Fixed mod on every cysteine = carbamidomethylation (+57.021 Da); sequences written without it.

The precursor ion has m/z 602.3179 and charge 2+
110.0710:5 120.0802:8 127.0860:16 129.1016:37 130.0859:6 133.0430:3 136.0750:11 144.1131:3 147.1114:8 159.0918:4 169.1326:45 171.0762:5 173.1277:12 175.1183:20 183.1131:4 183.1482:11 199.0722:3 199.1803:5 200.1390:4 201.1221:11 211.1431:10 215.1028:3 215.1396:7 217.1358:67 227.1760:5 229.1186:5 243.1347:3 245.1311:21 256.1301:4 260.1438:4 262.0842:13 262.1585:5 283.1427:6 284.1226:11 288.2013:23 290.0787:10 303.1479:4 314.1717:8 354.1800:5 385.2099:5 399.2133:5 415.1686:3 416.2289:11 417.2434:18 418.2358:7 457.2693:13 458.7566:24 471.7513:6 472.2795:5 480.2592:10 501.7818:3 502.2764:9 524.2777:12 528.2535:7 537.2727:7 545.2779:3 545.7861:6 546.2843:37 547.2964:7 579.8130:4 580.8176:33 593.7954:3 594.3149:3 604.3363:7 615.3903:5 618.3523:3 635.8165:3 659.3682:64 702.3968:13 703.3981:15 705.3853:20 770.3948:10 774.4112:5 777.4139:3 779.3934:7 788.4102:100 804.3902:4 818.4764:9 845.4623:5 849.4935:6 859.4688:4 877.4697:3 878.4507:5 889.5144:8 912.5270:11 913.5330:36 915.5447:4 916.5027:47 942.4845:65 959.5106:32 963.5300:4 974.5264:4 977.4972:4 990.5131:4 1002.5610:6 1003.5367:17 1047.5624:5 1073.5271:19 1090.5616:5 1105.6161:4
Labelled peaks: y1 (175.1183), y2 (288.2013), y3 (417.2434), y4 (546.2843), y5 (659.3682), y6 (788.4102), y7 (959.5106), y7^2 (480.2592), y8 (1090.5616), b2 (245.1311), b3 (416.2289), b4 (545.2779), y6-18 (770.3948), y7-17 (942.4845), y7-17^2 (471.7513), y8-17 (1073.5271), a2 (217.1358), int. EL-28 (215.1396), int. EL (243.1347), int. MK(+43.01) (303.1479)
Suggested sequence: LMK(+43.01)ELEEIR
Match confidence: 90%
PTMs: carbamylation on K3; Formula: C51H90N14O17S; Monoisotopic mass: 1202.6329 Da; Mass error: -9.7 ppm; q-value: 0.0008; Measured neutral mass: 1202.621 Da

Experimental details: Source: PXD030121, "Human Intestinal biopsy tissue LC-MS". Material from Homo sapiens was analysed. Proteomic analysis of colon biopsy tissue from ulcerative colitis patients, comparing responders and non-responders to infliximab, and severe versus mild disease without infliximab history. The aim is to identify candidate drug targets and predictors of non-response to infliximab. Conditions of this sample: material: colon biopsy tissue; clinical group: severe ulcerative colitis; treatment: none (no infliximab history). Proteins were digested with trypsin. Precursors were fragmented using HCD; instrument: Orbitrap Exploris 480.